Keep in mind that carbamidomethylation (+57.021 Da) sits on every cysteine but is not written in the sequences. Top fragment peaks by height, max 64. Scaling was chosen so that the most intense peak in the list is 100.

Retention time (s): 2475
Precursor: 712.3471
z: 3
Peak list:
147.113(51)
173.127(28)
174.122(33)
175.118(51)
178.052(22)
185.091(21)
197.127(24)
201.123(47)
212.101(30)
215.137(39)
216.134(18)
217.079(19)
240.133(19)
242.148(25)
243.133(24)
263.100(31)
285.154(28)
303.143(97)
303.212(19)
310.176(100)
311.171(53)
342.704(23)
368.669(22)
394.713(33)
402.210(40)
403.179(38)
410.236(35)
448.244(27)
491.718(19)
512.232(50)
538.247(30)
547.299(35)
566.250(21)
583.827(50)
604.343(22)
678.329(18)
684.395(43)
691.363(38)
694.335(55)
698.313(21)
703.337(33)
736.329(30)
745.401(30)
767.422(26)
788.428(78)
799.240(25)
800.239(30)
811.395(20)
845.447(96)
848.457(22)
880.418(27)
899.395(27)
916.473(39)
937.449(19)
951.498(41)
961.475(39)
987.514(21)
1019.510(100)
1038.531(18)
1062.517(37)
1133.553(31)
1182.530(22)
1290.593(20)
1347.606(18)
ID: FDLSGSRGEAQAAGPSGVSVSR (confidence 0.90)
Theoretical neutral mass: 2134.0403 Da
Precursor error: -9.8 ppm
Share of listed intensity explained: 25%
Backbone bonds with an ion: 11 of 21
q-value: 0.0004
Neutral mass: 2134.019 Da
Ions assigned: 175.118 = y1 | 263.100 = b2 | 394.713 = y8^2 | 448.244 = y4 | 566.250 = b11-NH3^2 | 604.343 = y6 | 678.329 = y15-NH3^2 | 691.363 = y7 | 788.428 = y8 | 845.447 = y9 | 880.418 = y19^2 | 916.473 = y10 | 937.449 = b20^2 | 987.514 = y11 | 1290.593 = b13 | 1347.606 = b14

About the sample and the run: Organism(s): Homo sapiens. Experimental condition: material: medulla oblongata; clinical group: normal. The enzyme used for digestion was trypsin. Mass spectrometer Q Exactive HF, fragmentation HCD.